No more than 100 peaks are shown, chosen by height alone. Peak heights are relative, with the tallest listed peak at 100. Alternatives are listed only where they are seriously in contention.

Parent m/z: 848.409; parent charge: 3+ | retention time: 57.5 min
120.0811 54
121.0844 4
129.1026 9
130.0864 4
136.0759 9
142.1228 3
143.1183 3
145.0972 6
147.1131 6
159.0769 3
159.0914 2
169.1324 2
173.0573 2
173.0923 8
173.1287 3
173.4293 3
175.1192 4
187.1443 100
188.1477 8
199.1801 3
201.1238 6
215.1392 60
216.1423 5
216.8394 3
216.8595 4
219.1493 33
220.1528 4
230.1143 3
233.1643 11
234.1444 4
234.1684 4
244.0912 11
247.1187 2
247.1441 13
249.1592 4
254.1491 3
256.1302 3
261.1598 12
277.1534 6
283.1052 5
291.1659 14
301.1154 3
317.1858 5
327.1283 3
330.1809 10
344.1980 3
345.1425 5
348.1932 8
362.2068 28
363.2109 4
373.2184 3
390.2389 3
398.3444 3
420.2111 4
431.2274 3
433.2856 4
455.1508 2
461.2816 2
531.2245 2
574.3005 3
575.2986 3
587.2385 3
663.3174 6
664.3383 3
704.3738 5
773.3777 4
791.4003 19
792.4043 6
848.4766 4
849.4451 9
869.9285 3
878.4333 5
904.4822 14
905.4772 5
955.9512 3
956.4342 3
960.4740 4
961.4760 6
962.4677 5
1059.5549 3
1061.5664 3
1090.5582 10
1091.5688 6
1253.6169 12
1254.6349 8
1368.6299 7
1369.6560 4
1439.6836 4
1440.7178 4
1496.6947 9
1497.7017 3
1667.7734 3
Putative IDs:
  TIFVTAGDAGNGADYWISRQEGSK | 99%
Formula: C111H167N31O38
Calculated mass: 2542.2088 Da
Precursor neutral mass: 2542.205 Da
Annotation: 120.08 = imm(F), 121.08 = imm(F)+i, 129.10 = y1-H2O, 130.09 = y1-NH3, 136.08 = imm(Y), 145.10 = TA-CO internal, 147.11 = y1, 159.09 = imm(W), 173.06 = GD internal, 173.09 = TA internal, 173.13 = VT-CO internal, 187.14 = a2, 188.15 = a2+i, 201.12 = VT internal, 215.14 = b2, 216.14 = b2+i, 219.15 = FV-CO internal, 220.15 = FV-CO internal+i, 230.11 = TAG internal, 233.16 = IF-CO internal, 234.14 = y2, 234.17 = IF-CO internal+i, 244.09 = AGD internal, 247.14 = FV internal, 261.16 = IF internal, 291.17 = y3, 301.12 = GDAG internal, 330.18 = FVT-H2O internal, 344.20 = b3-H2O, 345.14 = TAGD internal, 348.19 = FVT internal, 362.21 = b3, 363.21 = b3+i, 420.21 = y4, 461.28 = b4, 704.37 = y6, 773.38 = y7-H2O, 791.40 = y7, 792.40 = y7+i, 904.48 = y8, 955.95 = y18(2+), 1090.56 = y9, 1091.57 = y9+i, 1253.62 = y10, 1368.63 = y11, 1439.68 = y12, 1496.69 = y13, 1497.70 = y13+i, 1667.77 = y15

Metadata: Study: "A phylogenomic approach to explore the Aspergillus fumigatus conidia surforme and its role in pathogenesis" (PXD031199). Sample details: material: conidial surface peptides (trypsin shaving); medium: potato dextrose agar. Protein digestion was performed with trypsin. Measurements were performed with Q Exactive HF as the instrument.